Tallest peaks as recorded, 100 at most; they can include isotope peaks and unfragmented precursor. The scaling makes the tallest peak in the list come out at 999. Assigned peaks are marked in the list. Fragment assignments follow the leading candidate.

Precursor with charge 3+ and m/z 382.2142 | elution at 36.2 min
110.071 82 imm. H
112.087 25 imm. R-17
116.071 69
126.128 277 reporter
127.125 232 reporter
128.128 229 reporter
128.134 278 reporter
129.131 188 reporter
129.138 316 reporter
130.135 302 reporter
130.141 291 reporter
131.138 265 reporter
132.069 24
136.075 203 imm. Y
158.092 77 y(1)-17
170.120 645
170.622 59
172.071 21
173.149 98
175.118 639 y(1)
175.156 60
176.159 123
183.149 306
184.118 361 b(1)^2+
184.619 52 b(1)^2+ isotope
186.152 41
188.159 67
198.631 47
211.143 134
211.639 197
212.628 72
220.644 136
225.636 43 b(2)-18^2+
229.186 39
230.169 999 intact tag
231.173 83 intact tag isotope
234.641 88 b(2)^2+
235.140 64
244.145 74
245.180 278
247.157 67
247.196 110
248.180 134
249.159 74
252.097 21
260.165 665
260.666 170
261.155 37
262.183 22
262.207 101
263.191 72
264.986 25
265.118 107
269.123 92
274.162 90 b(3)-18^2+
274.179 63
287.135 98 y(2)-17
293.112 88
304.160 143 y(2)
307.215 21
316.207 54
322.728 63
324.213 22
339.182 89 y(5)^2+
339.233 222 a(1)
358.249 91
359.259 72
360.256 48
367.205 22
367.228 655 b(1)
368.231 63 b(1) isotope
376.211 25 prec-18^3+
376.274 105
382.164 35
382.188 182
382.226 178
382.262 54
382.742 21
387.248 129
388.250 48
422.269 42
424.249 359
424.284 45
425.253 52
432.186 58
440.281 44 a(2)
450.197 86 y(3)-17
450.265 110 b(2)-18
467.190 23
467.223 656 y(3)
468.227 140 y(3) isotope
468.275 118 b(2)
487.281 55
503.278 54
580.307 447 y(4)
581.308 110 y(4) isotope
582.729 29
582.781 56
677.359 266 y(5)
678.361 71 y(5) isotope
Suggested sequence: (tmt)-HTPLYER
Match confidence: 99%
Calculated mass: 1143.6239 Da
Species: Mus musculus
Neutral mass: 1143.621 Da

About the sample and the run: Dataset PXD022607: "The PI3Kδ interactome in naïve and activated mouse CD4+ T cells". The sample derives from Mus musculus. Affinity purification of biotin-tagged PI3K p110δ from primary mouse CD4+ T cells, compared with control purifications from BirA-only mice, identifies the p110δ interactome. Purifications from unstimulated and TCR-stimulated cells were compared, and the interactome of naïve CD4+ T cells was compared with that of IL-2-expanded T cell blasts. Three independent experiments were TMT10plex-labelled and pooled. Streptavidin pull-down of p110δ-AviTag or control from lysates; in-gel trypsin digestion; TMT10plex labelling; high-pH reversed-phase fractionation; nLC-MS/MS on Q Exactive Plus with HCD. Sample conditions: material: CD4+ T cell blasts; extract: streptavidin affinity purification; mixed: p110δ-AviTag vs control pull-down, unstimulated vs TCR-stimulated. The protease used was trypsin. The instrument was Q Exactive Plus, and the fragmentation method was HCD.